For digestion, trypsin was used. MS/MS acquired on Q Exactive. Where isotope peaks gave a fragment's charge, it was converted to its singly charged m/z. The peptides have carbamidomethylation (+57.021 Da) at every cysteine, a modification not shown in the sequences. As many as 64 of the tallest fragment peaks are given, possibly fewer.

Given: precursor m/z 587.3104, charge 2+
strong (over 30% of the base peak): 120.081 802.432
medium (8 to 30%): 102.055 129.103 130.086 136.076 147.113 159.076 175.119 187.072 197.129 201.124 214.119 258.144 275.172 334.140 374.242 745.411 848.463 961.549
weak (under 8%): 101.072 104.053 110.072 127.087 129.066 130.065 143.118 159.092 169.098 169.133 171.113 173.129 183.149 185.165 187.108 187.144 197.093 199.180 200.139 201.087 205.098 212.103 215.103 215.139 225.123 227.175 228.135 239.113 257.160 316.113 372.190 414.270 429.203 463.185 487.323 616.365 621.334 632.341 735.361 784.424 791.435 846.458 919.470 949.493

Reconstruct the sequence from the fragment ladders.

The precursor sits at m/z 587.3104 with charge 2+, so the neutral mass is 1172.606 Da.

From a start of water plus a proton (19.018), the y ions read from the C-terminal end:
y1 147.113: +128.095 = K
y2 275.172: +128.059 = Q
y3 374.242: +99.070 = V
y4 487.323: +113.081 = L/I
y5 616.365: +129.042 = E
y6 745.411: +129.046 = E
y7 802.432: +57.021 = G
y8 949.493: +147.061 = F
Going from the last y ion to the whole peptide (MH+): 224.12 = a gap of unknown composition

Series: b; read from: N-terminus; start: a proton (1.007):
b(n) 225.123: +224.116 = a gap of unknown composition
b(n) 372.190: +147.067 = F

Putting the steps together: [gap 224.116]FGEELVQK. This is not a full sequence. L is written for L/I.

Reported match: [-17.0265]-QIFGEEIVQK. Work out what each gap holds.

224.116 = [-17.0265]-QI (calculated 224.116)
Total: 1172.608 Da calculated, 1172.606 Da from the precursor.

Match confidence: firm
Fragment annotation: 147.113: y1, 275.172: y2, 374.242: y3, 487.323: y4, 616.365: y5, 745.411: y6, 802.432: y7, 949.493: y8, 225.123: b2, 372.190: b3, 129.103: y1-H2O, 130.086: y1-NH3, 257.160: y2-H2O, 258.144: y2-NH3, 784.424: y7-H2O, 197.129: a2, 159.076: int. GE-CO, 187.072: int. GE, 200.139: int. VQ-CO, 205.098: int. FG, 228.135: int. VQ, 316.113: int. GEE, 334.140: int. FGE, 463.185: int. FGEE, 101.072: imm. Q, 102.055: imm. E, 120.081: imm. F